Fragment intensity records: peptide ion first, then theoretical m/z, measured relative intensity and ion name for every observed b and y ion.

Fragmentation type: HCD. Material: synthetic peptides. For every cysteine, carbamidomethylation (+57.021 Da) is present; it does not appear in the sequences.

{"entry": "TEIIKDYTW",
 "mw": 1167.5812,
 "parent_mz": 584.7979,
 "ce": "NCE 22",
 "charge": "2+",
 "peak_list": {"205.097": [53, "y1"], "231.098": [100, "b2"], "306.145": [13, "y2"], "344.182": [31, "b3"], "457.266": [9, "b4"], "469.753": [9, "y7++"], "482.753": [3, "b8++"], "534.274": [1, "y8++"], "700.388": [2, "b6"], "712.330": [24, "y5"], "825.414": [45, "y6"], "863.451": [10, "b7"], "938.498": [79, "y7"], "964.499": [43, "b8"], "1067.541": [2, "y8"]}}

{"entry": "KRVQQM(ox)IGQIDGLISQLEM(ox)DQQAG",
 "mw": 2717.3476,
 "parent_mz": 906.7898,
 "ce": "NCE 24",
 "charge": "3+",
 "peak_list": {"147.076": [3, "y2"], "275.135": [3, "y3"], "394.216": [2, "b6++"], "450.758": [5, "b7++"], "479.269": [2, "b8++"], "543.298": [7, "b9++"], "599.840": [8, "b10++"], "657.353": [7, "b11++"], "685.864": [3, "b12++"], "742.406": [13, "b13++"], "798.948": [20, "b14++"], "842.464": [5, "b15++"], "906.493": [100, "b16++"], "963.035": [8, "b17++"], "1027.557": [6, "b18++"], "1101.074": [3, "b19++"], "1122.473": [2, "y10"], "1158.588": [4, "b20++"], "1222.617": [6, "b21++"], "1286.646": [2, "b22++"]}}

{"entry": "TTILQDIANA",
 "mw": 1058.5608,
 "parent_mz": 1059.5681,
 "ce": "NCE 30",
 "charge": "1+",
 "peak_list": {"203.103": [34, "b2"], "316.187": [98, "b3"], "429.271": [77, "b4"], "557.329": [21, "b5"], "672.356": [100, "b6"], "785.440": [30, "b7"]}}

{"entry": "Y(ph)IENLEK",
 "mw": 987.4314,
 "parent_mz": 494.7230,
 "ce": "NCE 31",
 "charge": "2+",
 "peak_list": {"147.113": [22, "y1"], "276.155": [21, "y2"], "357.121": [14, "b2"], "373.208": [1, "y6++"], "389.239": [16, "y3"], "486.164": [1, "b3"], "503.282": [26, "y4"], "600.207": [3, "b4"], "632.325": [100, "y5"], "713.291": [3, "b5"], "745.409": [16, "y6"]}}

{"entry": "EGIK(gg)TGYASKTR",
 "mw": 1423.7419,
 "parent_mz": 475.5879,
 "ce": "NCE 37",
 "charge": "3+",
 "peak_list": {"175.119": [19, "y1"], "187.071": [7, "b2"], "202.634": [2, "y3++"], "246.150": [16, "y4++"], "276.167": [28, "y2"], "281.669": [18, "y5++"], "363.201": [11, "y6++"], "391.711": [18, "y7++"], "404.262": [27, "y3"], "442.235": [27, "y8++"], "491.294": [100, "y4"], "562.331": [89, "y5"], "643.341": [1, "b5"], "725.394": [15, "y6"], "782.416": [37, "y7"], "883.463": [31, "y8"]}}

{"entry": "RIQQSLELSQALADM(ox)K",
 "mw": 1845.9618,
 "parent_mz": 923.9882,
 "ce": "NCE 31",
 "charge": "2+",
 "peak_list": {"147.113": [36, "y1"], "294.148": [84, "y2"], "398.251": [6, "b3"], "409.175": [28, "y3"], "480.212": [29, "y4"], "484.780": [20, "b8++"], "526.310": [5, "b4"], "528.296": [13, "b9++"], "592.325": [10, "b10++"], "593.296": [15, "y5"], "613.342": [8, "b5"], "627.844": [46, "b11++"], "664.333": [11, "y6"], "684.386": [10, "b12++"], "726.426": [16, "b6"], "855.468": [80, "b7"], "879.424": [11, "y8"], "968.552": [48, "b8"], "1055.584": [31, "b9"], "1183.643": [31, "b10"], "1254.680": [60, "b11"], "1367.764": [48, "b12"], "1438.801": [44, "b13"], "1553.828": [100, "b14"]}}

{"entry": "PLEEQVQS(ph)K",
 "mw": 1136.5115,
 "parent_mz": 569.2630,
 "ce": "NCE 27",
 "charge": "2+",
 "peak_list": {"147.113": [8, "y1"], "211.144": [100, "b2"], "314.111": [15, "y2"], "340.187": [40, "b3"], "442.170": [9, "y3"], "469.229": [21, "b4"], "541.238": [16, "y4"], "597.288": [22, "b5"], "669.297": [4, "y5"], "696.356": [23, "b6"], "798.339": [22, "y6"], "824.415": [11, "b7"], "927.382": [65, "y7"], "1040.466": [29, "y8"]}}

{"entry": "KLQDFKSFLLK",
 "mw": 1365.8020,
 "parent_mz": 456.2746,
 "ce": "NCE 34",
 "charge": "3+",
 "peak_list": {"147.113": [74, "y1"], "242.186": [16, "b2"], "260.197": [47, "y2"], "368.242": [12, "y6++"], "370.245": [12, "b3"], "373.281": [23, "y3"], "424.237": [2, "b7++"], "441.776": [33, "y7++"], "485.272": [51, "b4"], "497.771": [7, "b8++"], "499.289": [2, "y8++"], "520.349": [19, "y4"], "554.313": [19, "b9++"], "563.319": [7, "y9++"], "607.381": [100, "y5"], "619.861": [14, "y10++"], "632.340": [16, "b5"], "735.476": [30, "y6"], "760.435": [9, "b6"], "882.545": [7, "y7"], "994.536": [2, "b8"], "997.572": [16, "y8"], "1107.620": [5, "b9"]}}

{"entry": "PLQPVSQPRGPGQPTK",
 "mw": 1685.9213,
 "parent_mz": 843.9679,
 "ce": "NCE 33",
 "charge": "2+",
 "peak_list": {"147.113": [3, "y1"], "211.144": [25, "b2"], "248.160": [3, "y2"], "339.203": [30, "b3"], "345.213": [15, "y3"], "436.255": [2, "b4"], "576.810": [2, "y11++"], "626.344": [2, "y12++"], "627.346": [1, "y6"], "674.870": [24, "y13++"], "684.367": [3, "y7"], "738.900": [5, "y14++"], "795.442": [3, "y15++"], "840.469": [1, "y8"], "937.521": [18, "y9"], "1065.580": [4, "y10"], "1152.612": [17, "y11"], "1214.664": [2, "b12"], "1251.680": [7, "y12"], "1342.723": [9, "b13"], "1348.733": [100, "y13"], "1476.792": [5, "y14"], "1589.876": [1, "y15"]}}

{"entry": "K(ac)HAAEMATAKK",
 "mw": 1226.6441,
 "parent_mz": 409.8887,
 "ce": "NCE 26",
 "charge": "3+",
 "peak_list": {"147.113": [26, "y1"], "224.150": [6, "y4++"], "259.668": [6, "y5++"], "275.208": [17, "y2"], "290.148": [14, "b5++"], "308.172": [17, "b2"], "325.189": [5, "y6++"], "346.245": [17, "y3"], "355.668": [4, "b6++"], "379.209": [14, "b3"], "447.293": [59, "y4"], "450.246": [24, "b4"], "518.330": [47, "y5"], "579.289": [100, "b5"], "649.370": [14, "y6"], "710.329": [37, "b6"], "781.366": [8, "b7"]}}

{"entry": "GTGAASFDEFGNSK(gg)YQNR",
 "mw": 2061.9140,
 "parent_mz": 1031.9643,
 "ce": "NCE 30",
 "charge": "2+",
 "peak_list": {"159.076": [6, "b2"], "175.119": [12, "y1"], "216.098": [4, "b3"], "287.135": [18, "b4"], "289.162": [17, "y2"], "358.172": [12, "b5"], "417.220": [30, "y3"], "445.204": [6, "b6"], "580.284": [44, "y4"], "592.273": [2, "b7"], "614.297": [3, "y9++"], "707.299": [5, "b8"], "736.332": [3, "y11++"], "809.866": [7, "y12++"], "822.422": [19, "y5"], "836.342": [6, "b9"], "853.382": [10, "y13++"], "888.900": [7, "y14++"], "909.454": [34, "y6"], "952.930": [6, "y16++"], "983.411": [2, "b10"], "1023.497": [34, "y7"], "1080.518": [100, "y8"], "1227.587": [67, "y9"], "1356.629": [37, "y10"], "1471.656": [50, "y11"], "1618.724": [26, "y12"], "1705.756": [27, "y13"], "1776.794": [8, "y14"]}}

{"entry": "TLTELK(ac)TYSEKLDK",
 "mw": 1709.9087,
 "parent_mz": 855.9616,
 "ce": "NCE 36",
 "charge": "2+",
 "peak_list": {"147.113": [25, "y1"], "215.139": [100, "b2"], "262.140": [39, "y2"], "316.187": [29, "b3"], "375.224": [31, "y3"], "445.229": [21, "b4"], "503.319": [52, "y4"], "558.313": [4, "b5"], "632.361": [21, "y5"], "633.851": [5, "y10++"], "719.393": [49, "y6"], "882.457": [53, "y7"], "983.504": [86, "y8"], "1153.610": [68, "y9"], "1266.694": [31, "y10"], "1395.737": [19, "y11"], "1496.784": [16, "y12"]}}

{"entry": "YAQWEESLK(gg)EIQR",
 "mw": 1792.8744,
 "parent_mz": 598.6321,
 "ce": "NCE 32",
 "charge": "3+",
 "peak_list": {"175.119": [43, "y1"], "235.108": [41, "b2"], "303.178": [39, "y2"], "363.166": [19, "b3"], "394.225": [17, "y5++"], "416.262": [47, "y3"], "494.283": [10, "y7++"], "545.304": [100, "y4"], "716.365": [13, "y10++"], "787.442": [82, "y5"], "900.526": [25, "y6"], "987.558": [54, "y7"], "1116.601": [37, "y8"], "1245.643": [22, "y9"], "1431.723": [12, "y10"]}}